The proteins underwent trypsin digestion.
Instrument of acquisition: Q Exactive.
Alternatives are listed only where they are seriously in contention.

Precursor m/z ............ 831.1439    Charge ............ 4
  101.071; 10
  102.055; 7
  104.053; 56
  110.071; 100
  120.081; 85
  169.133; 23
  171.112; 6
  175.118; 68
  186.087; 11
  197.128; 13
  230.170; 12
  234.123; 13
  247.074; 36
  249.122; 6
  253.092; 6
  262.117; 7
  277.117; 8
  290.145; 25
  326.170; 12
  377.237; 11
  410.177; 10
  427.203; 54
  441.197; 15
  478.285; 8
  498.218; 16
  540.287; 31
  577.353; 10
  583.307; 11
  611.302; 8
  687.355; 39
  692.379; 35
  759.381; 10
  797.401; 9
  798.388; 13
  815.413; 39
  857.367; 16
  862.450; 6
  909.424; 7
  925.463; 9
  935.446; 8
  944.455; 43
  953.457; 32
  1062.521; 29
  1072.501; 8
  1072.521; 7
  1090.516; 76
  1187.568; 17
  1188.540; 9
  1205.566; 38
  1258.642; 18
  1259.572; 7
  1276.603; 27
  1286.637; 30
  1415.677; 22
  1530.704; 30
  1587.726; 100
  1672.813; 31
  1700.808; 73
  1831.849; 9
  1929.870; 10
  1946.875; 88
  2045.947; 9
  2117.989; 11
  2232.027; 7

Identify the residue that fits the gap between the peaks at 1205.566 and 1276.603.
The gap is 71.037, which matches alanine (A), residue mass 71.037.

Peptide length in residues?
Length: 26 residues.

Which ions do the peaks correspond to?
175.118 is y1 +R, 290.145 is y2 +D, 427.203 is y3 +H, 540.287 is y4 +L, 687.355 is y5 +F, 815.413 is y6 +Q, 944.455 is y7 +E, 1205.566 is y9 +NF, 1276.603 is y10 +A, 2232.027 is y19, 377.237 is b1 +[TMT6plex]-F, 478.285 is b2 +T, 577.353 is b3 +V, 692.379 is b4 +D, 953.457 is b6 +C[Carbamidomethyl]T, 1090.516 is b7 +H, 1187.568 is b8 +P, 1286.637 is b9 +V, 1415.677 is b10 +E, 1530.704 is b11 +D, 1587.726 is b12 +G, 1700.808 is b13 +I, 1831.849 is b14 +M, 1946.875 is b15 +D, 2045.947 is b16 +V, 410.177 is y3-17, 797.401 is y6-18, 798.388 is y6-17, 1188.540 is y9-17, 1259.572 is y10-17, 935.446 is b6-18, 1072.501 is b7-18, 925.463 is a6, 1062.521 is a7, 1258.642 is a9, 1672.813 is a13, 169.133 is internal PV-28, 171.112 is internal GI, 186.087 is internal AN, 197.128 is internal PV, 234.123 is internal NF-28, 247.074 is internal MD, 249.122 is internal FE-28, 253.092 is internal HD, 262.117 is internal NF, 277.117 is internal FE, 326.170 is internal PVE, 441.197 is internal PVED, 498.218 is internal PVEDG, 611.302 is internal PVEDGI, 101.071 is imm(Q), 102.055 is imm(E), 104.053 is imm(M), 110.071 is imm(H), 120.081 is imm(F), 230.170 is whole tag

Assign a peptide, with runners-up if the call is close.
[TMT6plex]-FTVDC[Carbamidomethyl]THPVEDGIMDVANFEQFLHDR, near certain